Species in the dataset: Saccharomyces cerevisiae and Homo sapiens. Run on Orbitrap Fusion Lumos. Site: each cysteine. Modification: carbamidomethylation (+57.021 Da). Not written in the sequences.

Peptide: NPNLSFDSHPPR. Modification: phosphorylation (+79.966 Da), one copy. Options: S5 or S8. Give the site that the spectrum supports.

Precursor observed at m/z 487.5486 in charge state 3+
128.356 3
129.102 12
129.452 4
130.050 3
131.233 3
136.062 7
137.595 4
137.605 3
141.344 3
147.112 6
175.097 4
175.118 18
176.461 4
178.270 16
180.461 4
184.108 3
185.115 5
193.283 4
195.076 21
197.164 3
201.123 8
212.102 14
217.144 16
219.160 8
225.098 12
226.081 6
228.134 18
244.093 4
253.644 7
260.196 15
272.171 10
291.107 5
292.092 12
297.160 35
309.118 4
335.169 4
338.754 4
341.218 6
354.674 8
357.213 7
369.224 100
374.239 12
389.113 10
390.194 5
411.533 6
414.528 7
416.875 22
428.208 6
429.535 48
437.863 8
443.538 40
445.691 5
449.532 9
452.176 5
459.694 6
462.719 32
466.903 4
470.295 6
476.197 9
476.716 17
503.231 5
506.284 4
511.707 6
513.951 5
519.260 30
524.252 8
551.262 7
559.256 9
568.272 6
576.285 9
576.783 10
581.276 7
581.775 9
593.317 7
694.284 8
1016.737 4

Position of the modification: S5. Written out: NPNLS[Phospho]FDSHPPR. The ions y5++ at 297.160, y6++ at 354.674 and y5 at 593.317 fit S5 and not S8.

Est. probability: 99%
Ion assignments:
ion	m/z
y1	175.118
a2	184.108
y3++	185.115
b2-NH3	195.076
b2	212.102
internal SH	225.098
internal NL	228.134
y4++	253.644
y2	272.171
y5++	297.160
b3-NH3	309.118
y6++	354.674
y3	369.224
y7++	428.208
y11+++	449.532
y8-H3PO4++	462.719
y4	506.284
y8++	511.707
y9-H3PO4++	519.260
y5-NH3	576.285
y5	593.317